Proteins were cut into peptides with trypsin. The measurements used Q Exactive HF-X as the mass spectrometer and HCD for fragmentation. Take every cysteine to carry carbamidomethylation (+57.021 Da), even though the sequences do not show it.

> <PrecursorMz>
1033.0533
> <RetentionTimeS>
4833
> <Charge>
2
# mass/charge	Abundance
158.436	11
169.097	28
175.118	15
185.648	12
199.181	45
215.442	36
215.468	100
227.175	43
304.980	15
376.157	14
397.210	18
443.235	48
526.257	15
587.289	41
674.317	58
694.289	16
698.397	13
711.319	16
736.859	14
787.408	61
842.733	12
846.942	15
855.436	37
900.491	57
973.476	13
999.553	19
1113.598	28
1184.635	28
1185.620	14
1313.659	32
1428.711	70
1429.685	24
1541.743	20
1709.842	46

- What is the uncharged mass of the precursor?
  Taking the proton mass 1.00728 off the m/z and then multiplying by 2 gives 2064.092 Da.

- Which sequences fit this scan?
  LIEPAIDEANVILSGSPGNR
Conf.: secure, 99%
Alternative assignments: none found

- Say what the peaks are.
  169.097 = internal-PA, 175.118 = y1, 199.181 = a2, 227.175 = b2, 397.210 = internal-PAID, 443.235 = y4, 587.289 = y6, 674.317 = y7, 787.408 = y8, 846.942 = y17-NH3 2+, 855.436 = y17 2+, 900.491 = y9, 999.553 = y10, 1113.598 = y11, 1184.635 = y12, 1313.659 = y13, 1428.711 = y14

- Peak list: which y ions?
  y1, y4, y6, y7, y8, y9, y10, y11, y12, y13, y14 and y17.

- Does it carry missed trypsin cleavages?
  No.

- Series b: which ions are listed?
  b2.

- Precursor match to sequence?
  Theoretical m/z = 1033.0498, thus error = +3.3 ppm.